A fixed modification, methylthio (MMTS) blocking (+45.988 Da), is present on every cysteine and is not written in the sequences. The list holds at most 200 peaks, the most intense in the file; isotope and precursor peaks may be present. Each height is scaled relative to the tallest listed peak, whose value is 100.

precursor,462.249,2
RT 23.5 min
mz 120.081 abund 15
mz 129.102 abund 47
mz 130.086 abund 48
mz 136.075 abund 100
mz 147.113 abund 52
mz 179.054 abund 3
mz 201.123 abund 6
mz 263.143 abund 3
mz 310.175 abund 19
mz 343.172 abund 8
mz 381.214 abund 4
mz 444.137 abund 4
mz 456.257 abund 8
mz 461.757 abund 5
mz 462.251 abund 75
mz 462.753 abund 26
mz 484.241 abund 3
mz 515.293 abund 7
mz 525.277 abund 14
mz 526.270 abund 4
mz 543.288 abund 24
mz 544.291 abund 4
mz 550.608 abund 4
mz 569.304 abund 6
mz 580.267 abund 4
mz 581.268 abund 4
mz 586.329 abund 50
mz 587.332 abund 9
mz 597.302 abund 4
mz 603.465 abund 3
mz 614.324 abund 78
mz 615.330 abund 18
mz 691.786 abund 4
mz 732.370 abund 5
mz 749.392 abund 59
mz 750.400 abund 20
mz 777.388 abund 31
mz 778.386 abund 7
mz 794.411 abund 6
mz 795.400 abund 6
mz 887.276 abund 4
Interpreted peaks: y1 at 147.113; y2 at 310.175; y3 at 381.214; b3 at 343.172; b4 at 456.257; b5 at 543.288; b6 at 614.324; b7 at 777.388; y1-H2O at 129.102; y1-NH3 at 130.086; b5-H2O at 525.277; b5-H2O++ at 263.143; b6-NH3 at 597.302; a5 at 515.293; a6 at 586.329; a7 at 749.392; p++ at 462.251; internal LS at 201.123; imm(Y) at 136.075; p++ 13C at 462.753; b5 13C at 544.291; a6 13C at 587.332; b6 13C at 615.330; a7 13C at 750.400; b7 13C at 778.386
Rank 1: RGELSAYK
Certainty: 85%
Other candidates: -
Formula: C40H66N12O13
Calculated mass: 922.4872 Da
Share of listed intensity explained: 90%
Cleavages seen: 5 of 7
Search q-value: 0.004
From protein: AAA+ ATPase domain-containing protein (AXG93_146s1020, A0A176W7G6)
Order taken from the database: R1-E3

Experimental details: Derived from Marchantia polymorpha. Digestion of the proteins employed trypsin. Instrument: Orbitrap Exploris 480, HCD.